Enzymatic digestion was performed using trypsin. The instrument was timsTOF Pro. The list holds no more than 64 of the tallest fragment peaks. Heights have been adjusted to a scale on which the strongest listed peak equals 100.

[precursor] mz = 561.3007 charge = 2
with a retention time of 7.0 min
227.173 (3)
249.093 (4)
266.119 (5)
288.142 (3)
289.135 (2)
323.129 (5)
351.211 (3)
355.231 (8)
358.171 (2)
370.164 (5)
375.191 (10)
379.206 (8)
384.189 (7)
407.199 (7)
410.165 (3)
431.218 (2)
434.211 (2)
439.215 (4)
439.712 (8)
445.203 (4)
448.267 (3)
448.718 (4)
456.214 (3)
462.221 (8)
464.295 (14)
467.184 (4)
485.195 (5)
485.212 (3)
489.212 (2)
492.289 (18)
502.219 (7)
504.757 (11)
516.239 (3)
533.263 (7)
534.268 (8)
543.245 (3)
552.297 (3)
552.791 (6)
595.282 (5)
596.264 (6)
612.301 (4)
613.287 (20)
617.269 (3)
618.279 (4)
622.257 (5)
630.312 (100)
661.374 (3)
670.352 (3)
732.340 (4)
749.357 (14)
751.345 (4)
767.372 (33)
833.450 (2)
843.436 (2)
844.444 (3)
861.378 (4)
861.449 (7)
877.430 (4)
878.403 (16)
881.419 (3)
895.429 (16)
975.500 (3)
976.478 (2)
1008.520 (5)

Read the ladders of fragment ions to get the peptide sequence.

Neutral mass 1120.587 Da (precursor m/z 561.3007, 2+).

With water plus a proton (19.018) as the starting point, the y ladder from the C-terminus reads:
y? 375.191: +356.173 = an unresolved gap
y? 462.221: +87.030 = S
y? 533.263: +71.042 = A
y? 630.312: +97.049 = P
y? 767.372: +137.060 = H
y? 895.429: +128.057 = Q
y? 1008.520: +113.091 = L/I
Final y -> MH+: 113.07 = L/I

For the b series, read from the N-terminus and start from a proton (1.007):
b2 227.173: +226.166 = perhaps L/I + L/I
b3 355.231: +128.058 = Q
b4 492.289: +137.058 = H
b? 861.449: +369.160 = an unresolved gap
b? 975.500: +114.051 = N
From: last b ion; to: whole peptide (MH+ - H2O); difference: 128.08 = K

b 861.449 plus y 375.191 differs from the neutral mass plus two protons by 114.04 = N

The matching sequence is ILQHPASNNK, which has a calculated mass of 1120.599 Da. The steps do not tell L from I, so the letters chosen there are not shown by the ladders.

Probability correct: 0.99
Matched peaks:
* 227.173 = b2
* 355.231 = b3
* 358.171 = y3-NH3
* 375.191 = y3
* 379.206 = internal LQH
* 384.189 = y7++
* 434.211 = internal QHPA
* 439.215 = y8-H2O++
* 445.203 = y4-NH3
* 462.221 = y4
* 464.295 = a4
* 492.289 = b4
* 504.757 = y9++
* 516.239 = y5-NH3
* 533.263 = y5
* 552.297 = prec-H2O++
* 552.791 = prec-NH3++
* 612.301 = y6-H2O
* 613.287 = y6-NH3
* 630.312 = y6
* 749.357 = y7-H2O
* 767.372 = y7
* 833.450 = a8
* 843.436 = b8-H2O
* 844.444 = b8-H2O iso1
* 861.449 = b8
* 877.430 = y8-H2O
* 878.403 = y8-NH3
* 895.429 = y8
* 975.500 = b9
* 1008.520 = y9